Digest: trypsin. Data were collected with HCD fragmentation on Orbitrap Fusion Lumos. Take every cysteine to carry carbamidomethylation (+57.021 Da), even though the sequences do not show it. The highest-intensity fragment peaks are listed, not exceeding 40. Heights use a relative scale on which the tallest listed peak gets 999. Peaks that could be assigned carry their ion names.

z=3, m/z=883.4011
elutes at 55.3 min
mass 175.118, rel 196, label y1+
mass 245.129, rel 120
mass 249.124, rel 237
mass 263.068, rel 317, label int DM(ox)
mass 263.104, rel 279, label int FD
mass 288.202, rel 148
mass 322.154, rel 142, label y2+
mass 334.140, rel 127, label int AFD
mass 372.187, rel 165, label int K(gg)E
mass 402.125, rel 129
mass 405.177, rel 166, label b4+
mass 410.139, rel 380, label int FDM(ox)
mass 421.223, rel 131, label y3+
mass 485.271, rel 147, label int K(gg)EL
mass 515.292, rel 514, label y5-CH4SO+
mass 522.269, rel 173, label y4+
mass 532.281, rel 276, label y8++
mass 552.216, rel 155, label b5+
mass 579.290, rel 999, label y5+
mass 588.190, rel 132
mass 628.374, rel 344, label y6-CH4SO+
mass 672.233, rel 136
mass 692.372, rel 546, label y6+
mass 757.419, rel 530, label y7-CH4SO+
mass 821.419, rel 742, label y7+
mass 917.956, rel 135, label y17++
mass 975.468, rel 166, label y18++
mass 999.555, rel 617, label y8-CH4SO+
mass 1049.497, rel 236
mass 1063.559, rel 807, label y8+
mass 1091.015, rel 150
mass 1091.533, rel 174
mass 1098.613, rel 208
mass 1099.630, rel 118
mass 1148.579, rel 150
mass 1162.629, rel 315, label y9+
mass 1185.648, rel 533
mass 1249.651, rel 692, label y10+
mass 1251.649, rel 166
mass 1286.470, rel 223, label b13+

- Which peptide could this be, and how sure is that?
  AAFDM(ox)FDADGGGDISVK(gg)ELGTVM(ox)R - 99%

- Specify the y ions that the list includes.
  y1, y2, y3, y4, y5, y6, y7, y8, y9, y10, y17 and y18.

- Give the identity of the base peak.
  What appears at m/z 579.290 is y5+, namely the last 5 residues (GTVMR), charge 1+.